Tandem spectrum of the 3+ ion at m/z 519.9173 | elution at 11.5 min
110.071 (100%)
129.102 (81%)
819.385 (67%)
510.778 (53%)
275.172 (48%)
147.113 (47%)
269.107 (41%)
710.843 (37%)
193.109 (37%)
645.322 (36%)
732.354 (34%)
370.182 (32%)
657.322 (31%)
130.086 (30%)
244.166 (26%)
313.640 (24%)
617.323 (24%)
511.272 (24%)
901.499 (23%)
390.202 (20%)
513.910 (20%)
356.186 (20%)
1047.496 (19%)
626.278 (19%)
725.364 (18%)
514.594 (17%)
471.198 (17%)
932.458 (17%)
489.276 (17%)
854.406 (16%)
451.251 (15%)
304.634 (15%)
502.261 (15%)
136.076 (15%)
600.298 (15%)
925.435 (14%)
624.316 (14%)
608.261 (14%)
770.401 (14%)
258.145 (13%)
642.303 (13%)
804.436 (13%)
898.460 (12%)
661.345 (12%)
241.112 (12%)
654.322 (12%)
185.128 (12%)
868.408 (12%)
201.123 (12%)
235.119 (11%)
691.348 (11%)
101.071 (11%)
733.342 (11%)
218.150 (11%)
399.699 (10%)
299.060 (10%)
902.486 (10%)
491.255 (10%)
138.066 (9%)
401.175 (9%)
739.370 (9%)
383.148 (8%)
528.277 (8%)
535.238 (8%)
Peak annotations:
ion	m/z
y1	147.113
y2	218.150
y3	275.172
y4	390.202
y6	617.323
y7	732.354
y8	819.385
y9	932.458
y10	1047.496
y13++	645.322
y14++	710.843
b2	269.107
b4	383.148
b6	626.278
b6++	313.640
b7++	370.182
b10++	535.238
y1-H2O	129.102
y1-NH3	130.086
y2-NH3	201.123
y3-NH3	258.145
y6-NH3	600.298
b6-H2O	608.261
b6-H2O++	304.634
a2	241.112
prec-H2O+++	513.910
immonium Q	101.071
immonium H	110.071
Matches:
#1 HMGGKDLSDQVDGAK	0.99
PTMs: none; Formula: C63H104N20O24S; Calculated monoisotopic mass: 1556.7253 Da; Matched intensity: 59%; Backbone bonds with an ion: 13 of 14; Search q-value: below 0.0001; Organism: Cellulophaga lytica; Measured neutral mass: 1556.730 Da
Likely co-fragmented peptide: RLEEELQKQEEK/3 at m/z 520.27, with b4 528.277, b5 657.322, b6 770.401, b7 898.460

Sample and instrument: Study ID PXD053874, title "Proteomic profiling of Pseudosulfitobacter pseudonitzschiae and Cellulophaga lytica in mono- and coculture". The study's record names Cellulophaga lytica and Pseudosulfitobacter pseudonitzschiae. Sample conditions: material: cells from agar colonies; medium: RMAR agar (1.2% agar). The digesting enzyme was trypsin. The mass spectrometer used was Orbitrap Exploris 480, with HCD as the fragmentation method.